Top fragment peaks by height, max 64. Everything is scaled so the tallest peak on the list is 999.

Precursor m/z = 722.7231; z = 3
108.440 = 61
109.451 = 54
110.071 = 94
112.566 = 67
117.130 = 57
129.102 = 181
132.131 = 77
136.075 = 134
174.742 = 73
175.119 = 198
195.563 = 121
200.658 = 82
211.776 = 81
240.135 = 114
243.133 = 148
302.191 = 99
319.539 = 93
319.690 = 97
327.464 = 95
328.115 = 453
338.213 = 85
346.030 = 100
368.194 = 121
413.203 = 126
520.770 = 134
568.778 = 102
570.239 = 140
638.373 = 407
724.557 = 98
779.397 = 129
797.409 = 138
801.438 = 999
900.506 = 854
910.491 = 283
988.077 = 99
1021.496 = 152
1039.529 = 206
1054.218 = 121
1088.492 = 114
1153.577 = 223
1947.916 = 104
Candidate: [Delta:H(2)C(2)]-EGDIEKVIENIVYNHLVR (0.85)
Mods: an acetaldehyde adduct on the N-terminus | Precursor error: -0.3 ppm | Explained intensity: 65% | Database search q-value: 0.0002
Identified fragments: 110.07 = immonium H | 136.08 = immonium Y | 175.12 = y1 | 243.13 = int. IE | 319.69 = y5++ | 328.12 = b3 | 568.78 = b10-NH3++ | 570.24 = b5 | 638.37 = y5 | 779.40 = b7-H2O | 797.41 = b7 | 801.44 = y6 | 900.51 = y7 | 910.49 = b8 | 1039.53 = b9 | 1153.58 = b10

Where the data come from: The sample was sourced from Prevotella intermedia ATCC 25611 = DSM 20706. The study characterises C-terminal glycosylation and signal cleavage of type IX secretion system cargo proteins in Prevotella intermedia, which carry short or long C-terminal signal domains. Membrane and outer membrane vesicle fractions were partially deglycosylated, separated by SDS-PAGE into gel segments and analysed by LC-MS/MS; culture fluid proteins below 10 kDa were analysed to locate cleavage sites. Sample conditions: strain: ATCC 25611; medium: brain-heart infusion and tryptic soy broth with hemin, vitamin K and cysteine; time: 24 h growth. Proteolytic enzyme: trypsin. For these measurements the instrument was Orbitrap Fusion Lumos.